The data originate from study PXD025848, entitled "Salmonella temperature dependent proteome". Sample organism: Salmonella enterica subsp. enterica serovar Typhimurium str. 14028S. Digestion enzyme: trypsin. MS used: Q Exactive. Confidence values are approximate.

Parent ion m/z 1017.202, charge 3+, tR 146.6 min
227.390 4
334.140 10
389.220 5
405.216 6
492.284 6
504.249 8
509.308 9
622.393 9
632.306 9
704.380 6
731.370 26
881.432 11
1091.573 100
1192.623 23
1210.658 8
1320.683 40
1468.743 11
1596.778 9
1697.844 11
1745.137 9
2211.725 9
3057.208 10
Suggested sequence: FADVAQVPILANITEFGATPLFTTDELR (confidence 90%)
Modified residues: none | Chemical formula: C140H217N33O43 | Calculated mass: 3048.5808 Da | Intensity explained: 78% | Cleavages seen: 10 of 27 | Residues the ladder does not order: F1-D3, V4-A5, P8-I13, E15-F16, G17-A18, P20-L21, F22-R28
Identified fragments: 334.14 (b3), 504.25 (b5), 509.31 (internal PILAN), 622.39 (internal PILANI), 632.31 (b6), 731.37 (b7), 881.43 (y7), 1091.57 (y9), 1192.62 (y10), 1320.68 (y12), 1596.78 (y14), 1697.84 (y15)